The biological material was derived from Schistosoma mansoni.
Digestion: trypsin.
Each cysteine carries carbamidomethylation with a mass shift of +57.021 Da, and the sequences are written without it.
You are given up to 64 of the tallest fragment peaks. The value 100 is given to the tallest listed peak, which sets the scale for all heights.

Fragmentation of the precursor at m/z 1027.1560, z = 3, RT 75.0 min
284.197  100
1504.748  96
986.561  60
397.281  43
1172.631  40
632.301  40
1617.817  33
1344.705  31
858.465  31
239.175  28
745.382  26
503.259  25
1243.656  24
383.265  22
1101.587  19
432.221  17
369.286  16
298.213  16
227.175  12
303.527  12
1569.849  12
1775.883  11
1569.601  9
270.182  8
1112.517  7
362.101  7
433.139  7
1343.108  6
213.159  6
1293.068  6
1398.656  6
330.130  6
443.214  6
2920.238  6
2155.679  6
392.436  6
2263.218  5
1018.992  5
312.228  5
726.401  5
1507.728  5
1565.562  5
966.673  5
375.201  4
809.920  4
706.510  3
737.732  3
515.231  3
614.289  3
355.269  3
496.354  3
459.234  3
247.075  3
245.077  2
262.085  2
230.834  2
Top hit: VAILVDDMADTCGTICTAADKLIEAGAER
Assignment confidence: 0.90
Modified residues: only the fixed ones
Formula: C127H215N35O47S3
Monoisotopic mass: 3078.4672 Da
Mass error: -6.8 ppm
Explained intensity: 80%
Protein match: ribose-phosphate diphosphokinase (G4VE33)
Organism: Schistosoma mansoni
Precursor neutral mass: 3078.446 Da
Residues the ladder does not order: V1-I3, M8-D10, T11-C12, G13-T14, A27-R29
Fragment annotation: internal LV 213.16, internal IL 227.18, internal DM 247.08, internal TC 262.09, b3 284.20, internal AIL 298.21, internal VDD 330.13, internal KLI 355.27, internal DDM 362.10, a4 369.29, y3 375.20, b4 397.28, y4 432.22, internal DDMA 433.14, internal LVDD 443.21, b5 496.35, y5 503.26, y6-H2O 614.29, y6 632.30, b7 726.40, y7 745.38, y8 858.47, y9 986.56, y19++ 1018.99, y10 1101.59, y11 1172.63, y12 1243.66, y13 1344.71, y26++ 1398.66, y14 1504.75, y15 1617.82, y17 1775.88